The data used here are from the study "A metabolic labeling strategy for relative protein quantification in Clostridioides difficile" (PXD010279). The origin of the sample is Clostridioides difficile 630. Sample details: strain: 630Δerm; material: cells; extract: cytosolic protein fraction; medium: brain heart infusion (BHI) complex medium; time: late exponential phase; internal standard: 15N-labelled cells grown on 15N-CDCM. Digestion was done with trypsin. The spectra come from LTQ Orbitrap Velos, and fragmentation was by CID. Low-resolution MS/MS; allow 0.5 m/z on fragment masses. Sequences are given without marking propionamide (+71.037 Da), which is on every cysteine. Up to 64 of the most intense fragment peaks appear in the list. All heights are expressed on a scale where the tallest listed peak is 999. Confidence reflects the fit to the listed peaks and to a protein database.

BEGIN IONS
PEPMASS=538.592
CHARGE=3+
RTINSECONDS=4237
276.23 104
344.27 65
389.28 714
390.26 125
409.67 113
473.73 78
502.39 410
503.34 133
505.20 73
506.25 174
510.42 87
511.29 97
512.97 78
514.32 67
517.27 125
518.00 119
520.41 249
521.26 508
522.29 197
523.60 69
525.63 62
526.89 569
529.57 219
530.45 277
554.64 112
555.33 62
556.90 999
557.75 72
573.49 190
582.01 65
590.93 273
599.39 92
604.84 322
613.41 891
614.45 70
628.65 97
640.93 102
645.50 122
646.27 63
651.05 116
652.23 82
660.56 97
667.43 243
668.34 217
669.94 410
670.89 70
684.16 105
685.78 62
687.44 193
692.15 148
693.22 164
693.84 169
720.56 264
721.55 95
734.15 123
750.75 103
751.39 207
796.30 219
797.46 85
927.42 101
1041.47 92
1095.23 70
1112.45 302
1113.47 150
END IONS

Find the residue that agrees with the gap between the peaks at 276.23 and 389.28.
They sit 113.05 apart, and that matches leucine or isoleucine (L/I) (residue mass 113.08).

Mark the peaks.
y2	276.23
y6 2+	344.27
y3	389.28
y3 13C	390.26
y7 2+	409.67
y4	502.39
y4 13C	503.34
b8 2+	521.26
y5-H2O	555.33
b9 2+	556.90
y5	573.49
b10 2+	613.41
y11 2+	660.56
b5	667.43
b11 2+	669.94
y6	687.44
b12 2+	720.56
y12 2+	734.15
b6	796.30
b6 13C	797.46
b7	927.42
b8	1041.47
b9	1112.45
b9 13C	1113.47

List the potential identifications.
FFNEEEMNAILTR
Reliability: 0.99

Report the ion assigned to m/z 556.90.
Assignment for m/z 556.90: b9 2+, i.e. the first 9 residues (FFNEEEMNA), charge 2+.

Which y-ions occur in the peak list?
y2, y3, y4, y5, y6, y7, y11 and y12.

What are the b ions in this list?
b5, b6, b7, b8, b9, b10, b11 and b12.